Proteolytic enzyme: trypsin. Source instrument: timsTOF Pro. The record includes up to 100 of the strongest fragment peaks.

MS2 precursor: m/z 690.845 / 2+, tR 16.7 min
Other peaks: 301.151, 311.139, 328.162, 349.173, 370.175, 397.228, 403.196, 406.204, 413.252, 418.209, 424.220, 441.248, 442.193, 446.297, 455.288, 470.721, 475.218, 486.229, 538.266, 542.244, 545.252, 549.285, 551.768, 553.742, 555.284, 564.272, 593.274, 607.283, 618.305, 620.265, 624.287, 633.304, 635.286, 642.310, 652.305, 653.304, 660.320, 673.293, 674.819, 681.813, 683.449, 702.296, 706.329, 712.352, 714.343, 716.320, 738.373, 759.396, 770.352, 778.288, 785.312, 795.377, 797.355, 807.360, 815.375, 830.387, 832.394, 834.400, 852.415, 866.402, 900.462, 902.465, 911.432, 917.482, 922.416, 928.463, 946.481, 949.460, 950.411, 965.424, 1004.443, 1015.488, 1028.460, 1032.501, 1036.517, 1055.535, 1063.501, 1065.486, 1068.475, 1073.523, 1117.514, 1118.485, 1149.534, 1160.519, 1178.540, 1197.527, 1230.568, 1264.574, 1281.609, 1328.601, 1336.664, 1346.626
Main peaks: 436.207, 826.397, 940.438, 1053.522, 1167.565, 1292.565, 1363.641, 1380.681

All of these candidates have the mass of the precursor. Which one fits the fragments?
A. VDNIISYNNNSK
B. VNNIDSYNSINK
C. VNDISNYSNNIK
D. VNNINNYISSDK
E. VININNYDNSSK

Answer: D

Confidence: high
Assigned peaks:
  311.139 b3-NH3
  328.162 b3
  349.173 y3
  413.252 a4
  424.220 b4-NH3
  436.207 y4
  441.248 b4
  470.721 y8^2
  538.266 b5-NH3
  549.285 y5
  555.284 b5
  652.305 b6-NH3
  712.352 y6
  815.375 b7-NH3
  826.397 y7
  832.394 b7
  922.416 y8-H2O
  928.463 b8-NH3
  940.438 y8
  1015.488 b9-NH3
  1032.501 b9
  1053.522 y9
  1167.565 y10
  1264.574 y11-NH3
  1281.609 y11
  1380.681 p